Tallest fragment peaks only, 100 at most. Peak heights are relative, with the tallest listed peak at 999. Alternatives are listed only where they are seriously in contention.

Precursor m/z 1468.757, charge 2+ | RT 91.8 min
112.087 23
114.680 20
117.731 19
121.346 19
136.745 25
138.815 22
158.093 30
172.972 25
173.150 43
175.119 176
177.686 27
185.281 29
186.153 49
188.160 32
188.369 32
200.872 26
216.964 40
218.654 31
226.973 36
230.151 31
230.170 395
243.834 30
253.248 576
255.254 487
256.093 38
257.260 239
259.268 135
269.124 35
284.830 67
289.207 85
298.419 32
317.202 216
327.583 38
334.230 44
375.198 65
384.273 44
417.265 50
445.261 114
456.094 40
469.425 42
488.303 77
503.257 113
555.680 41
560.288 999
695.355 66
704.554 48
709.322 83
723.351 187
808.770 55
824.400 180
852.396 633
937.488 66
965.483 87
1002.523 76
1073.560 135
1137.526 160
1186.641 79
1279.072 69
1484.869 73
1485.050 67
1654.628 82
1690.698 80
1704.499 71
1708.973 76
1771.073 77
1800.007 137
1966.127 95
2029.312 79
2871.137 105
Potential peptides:
#1 (tmt)-SQDYEIGDGTTGVVVLAGSLLEQAER	confident
Molecular formula: C123[13C]4H207N32[15N]O46; Species: Pisum sativum; Measured neutral mass: 2935.499 Da; Order taken from the database: G7-D8, G9-V15, G18-E22, A24-E25
Marked peaks:
112.087,imm R-NH3
158.093,y1-NH3
175.119,y1
230.170,cleaved tag
289.207,a1
317.202,b1
375.198,y3
417.265,a2
445.261,b2
503.257,y4
560.288,b3
695.355,a4
723.351,b4
824.400,a5
852.396,b5
937.488,a6
965.483,b6
1002.523,y9
1073.560,y10
1137.526,b8
1186.641,y11

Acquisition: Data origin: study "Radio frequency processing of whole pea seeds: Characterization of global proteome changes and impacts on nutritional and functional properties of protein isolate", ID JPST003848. This one is from Lathyrus oleraceus subsp. oleraceus. The sample: material: seed protein isolate. The peptides result from digestion with trypsin. MS instrument: Q Exactive.